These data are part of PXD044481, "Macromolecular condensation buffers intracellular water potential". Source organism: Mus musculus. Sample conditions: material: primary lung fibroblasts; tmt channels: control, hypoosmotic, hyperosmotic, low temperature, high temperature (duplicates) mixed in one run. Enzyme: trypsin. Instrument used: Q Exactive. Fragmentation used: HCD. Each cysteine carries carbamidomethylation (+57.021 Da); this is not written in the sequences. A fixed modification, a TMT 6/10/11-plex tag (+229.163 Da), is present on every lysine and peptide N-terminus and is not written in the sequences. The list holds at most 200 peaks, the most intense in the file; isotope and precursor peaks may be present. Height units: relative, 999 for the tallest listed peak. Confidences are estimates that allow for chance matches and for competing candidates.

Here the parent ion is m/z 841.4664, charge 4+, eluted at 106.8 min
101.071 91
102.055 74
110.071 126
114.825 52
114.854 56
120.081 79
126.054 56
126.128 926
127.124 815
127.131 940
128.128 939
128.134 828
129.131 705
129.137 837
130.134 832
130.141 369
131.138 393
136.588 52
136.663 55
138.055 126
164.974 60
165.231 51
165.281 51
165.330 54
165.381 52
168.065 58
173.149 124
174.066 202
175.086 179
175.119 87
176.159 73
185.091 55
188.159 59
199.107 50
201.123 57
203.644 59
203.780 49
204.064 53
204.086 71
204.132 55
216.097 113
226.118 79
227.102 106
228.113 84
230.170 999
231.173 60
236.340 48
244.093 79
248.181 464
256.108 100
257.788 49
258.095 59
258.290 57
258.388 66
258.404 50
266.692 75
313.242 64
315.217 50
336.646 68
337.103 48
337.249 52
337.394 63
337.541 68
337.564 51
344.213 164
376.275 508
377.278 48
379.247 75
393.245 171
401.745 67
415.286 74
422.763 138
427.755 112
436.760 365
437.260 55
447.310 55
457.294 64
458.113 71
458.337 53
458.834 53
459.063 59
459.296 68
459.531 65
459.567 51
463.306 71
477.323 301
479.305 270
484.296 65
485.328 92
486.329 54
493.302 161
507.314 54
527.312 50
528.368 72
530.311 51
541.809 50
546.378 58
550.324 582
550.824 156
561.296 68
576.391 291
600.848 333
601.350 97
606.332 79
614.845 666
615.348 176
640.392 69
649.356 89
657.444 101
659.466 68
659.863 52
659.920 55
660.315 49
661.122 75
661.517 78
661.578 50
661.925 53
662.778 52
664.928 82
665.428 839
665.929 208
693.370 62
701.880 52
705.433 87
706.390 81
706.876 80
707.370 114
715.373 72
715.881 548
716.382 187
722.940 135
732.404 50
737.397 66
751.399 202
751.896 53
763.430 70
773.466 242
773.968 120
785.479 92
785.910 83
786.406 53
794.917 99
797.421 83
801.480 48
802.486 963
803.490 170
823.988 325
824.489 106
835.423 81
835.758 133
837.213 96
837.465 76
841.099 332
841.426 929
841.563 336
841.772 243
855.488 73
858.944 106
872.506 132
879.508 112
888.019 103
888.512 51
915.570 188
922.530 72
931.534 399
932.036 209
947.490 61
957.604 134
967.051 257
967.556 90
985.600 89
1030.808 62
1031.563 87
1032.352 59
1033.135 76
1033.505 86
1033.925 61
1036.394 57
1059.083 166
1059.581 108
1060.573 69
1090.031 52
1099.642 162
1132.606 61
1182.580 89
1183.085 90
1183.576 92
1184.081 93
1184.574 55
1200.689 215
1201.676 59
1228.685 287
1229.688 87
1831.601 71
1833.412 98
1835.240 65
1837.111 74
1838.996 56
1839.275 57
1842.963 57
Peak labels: 101.071 [Q immonium] | 102.055 [E immonium] | 126.128 [reporter] | 127.124 [reporter] | 127.131 [reporter] | 128.128 [reporter] | 128.134 [reporter] | 129.131 [reporter] | 129.137 [reporter] | 130.134 [reporter] | 130.141 [reporter] | 131.138 [reporter] | 199.107 [int. PE-28] | 201.123 [int. SI] | 216.097 [int. QS] | 227.102 [int. PE] | 230.170 [cleaved tag] | 231.173 [cleaved tag M+1] | 244.093 [int. NE] | 344.213 [y4-18^2] | 376.275 [y1] | 377.278 [y1 M+1] | 393.245 [b5^2] | 401.745 [y5^2] | 415.286 [int. GK] | 427.755 [b6-18^2] | 436.760 [b6^2] | 437.260 [b6^2 M+1] | 477.323 [y2] | 484.296 [b7-18^2] | 493.302 [b7^2] | 527.312 [b3-17] | 528.368 [int. GKL] | 530.311 [int. DGK] | 541.809 [b8-17^2] | 550.324 [b8^2] | 550.824 [b8^2 M+1] | 576.391 [y3] | 606.332 [b9-17^2] | 614.845 [b9^2] | 615.348 [b9^2 M+1] | 640.392 [b4-17] | 665.428 [y8^2] | 665.929 [y8^2 M+1] | 705.433 [y4] | 706.876 [b10-18^2] | 707.370 [b10-17^2] | 715.881 [b10^2] | 716.382 [b10^2 M+1] | 722.940 [y9^2] | 751.399 [b11^2] | 751.896 [b11^2 M+1] | 773.466 [y10^2] | 773.968 [y10^2 M+1] | 785.479 [b5] | 785.910 [b12-18^2] | 786.406 [b12-18^2 M+1] | 794.917 [b12^2] | 802.486 [y5] | 803.490 [y5 M+1] | 823.988 [y11^2] | 824.489 [y11^2 M+1] | 837.213 [precursor-17^4] | 837.465 [precursor-17^4 M+1] | 855.488 [b6-17] | 858.944 [b13^2] | 872.506 [b6] | 879.508 [y12-17^2] | 888.019 [y12^2] | 915.570 [y6] | 922.530 [y13-18^2] | 931.534 [y13^2] | 932.036 [y13^2 M+1] | 957.604 [a7] | 967.051 [y14^2] | 967.556 [y14^2 M+1] | 985.600 [b7] | 1059.083 [y15-18^2] | 1059.581 [y15-18^2 M+1] | 1099.642 [b8] | 1132.606 [y16^2] | 1200.689 [a9] | 1228.685 [b9] | 1229.688 [b9 M+1]
Call: RSALQSINEW(+15.99)ASQTTDGKLPEVTK
Certainty: 90%
Modifications: oxidation on W10; Calculated monoisotopic mass: 3361.8450 Da; Protein match: Serpin H1 (Serpinh1, P19324)